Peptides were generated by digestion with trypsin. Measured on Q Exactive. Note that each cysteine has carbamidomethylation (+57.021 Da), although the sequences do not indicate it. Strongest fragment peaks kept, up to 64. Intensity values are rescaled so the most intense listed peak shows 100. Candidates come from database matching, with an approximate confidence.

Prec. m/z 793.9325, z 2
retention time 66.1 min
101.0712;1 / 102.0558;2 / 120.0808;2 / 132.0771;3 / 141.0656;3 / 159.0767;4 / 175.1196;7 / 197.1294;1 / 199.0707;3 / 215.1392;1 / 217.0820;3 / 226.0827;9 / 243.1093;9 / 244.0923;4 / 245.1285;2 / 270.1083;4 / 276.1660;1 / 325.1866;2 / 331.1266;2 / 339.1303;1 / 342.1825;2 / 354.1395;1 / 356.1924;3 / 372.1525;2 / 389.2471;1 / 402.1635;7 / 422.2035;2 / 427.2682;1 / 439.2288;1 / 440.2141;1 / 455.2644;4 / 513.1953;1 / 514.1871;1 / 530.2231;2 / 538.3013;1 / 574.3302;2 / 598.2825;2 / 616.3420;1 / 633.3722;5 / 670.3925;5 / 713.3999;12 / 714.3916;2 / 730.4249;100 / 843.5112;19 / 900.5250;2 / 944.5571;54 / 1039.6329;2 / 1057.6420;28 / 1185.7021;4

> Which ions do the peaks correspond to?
[(175.1196, "y1 +R"), (276.1660, "y2 +T"), (389.2471, "y3 +L"), (633.3722, "y5 +PF"), (730.4249, "y6 +P"), (843.5112, "y7 +L"), (944.5571, "y8 +T"), (1057.6420, "y9 +L"), (1185.7021, "y10 +Q"), (159.0767, "b2 +AS"), (402.1635, "b4 +EN"), (530.2231, "b5 +Q"), (616.3420, "y5-NH3"), (713.3999, "y6-NH3"), (1039.6329, "y9-H2O"), (141.0656, "b2-H2O"), (270.1083, "b3-H2O"), (513.1953, "b5-NH3"), (197.1294, "int LT-H2O"), (199.0707, "int SE-H2O"), (215.1392, "int LT"), (217.0820, "int SE"), (226.0827, "int EN-H2O"), (243.1093, "int NQ"), (244.0923, "int EN"), (245.1285, "int PF"), (331.1266, "int SEN"), (342.1825, "int PPF"), (354.1395, "int ENQ-H2O"), (356.1924, "int NQL"), (372.1525, "int ENQ"), (455.2644, "int LPPF"), (101.0712, "Q immonium"), (102.0558, "E immonium"), (120.0808, "F immonium")]

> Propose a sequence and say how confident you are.
* ASENQLTLPPFLTR, secure, 99%

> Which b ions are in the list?
b2, b4 and b5.

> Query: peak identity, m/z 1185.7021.
mz=1185.7021; ion=y10; description=the last 10 residues (QLTLPPFLTR), charge 1+

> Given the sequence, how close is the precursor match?
The theoretical m/z is 793.9305, which gives an error of +2.5 ppm.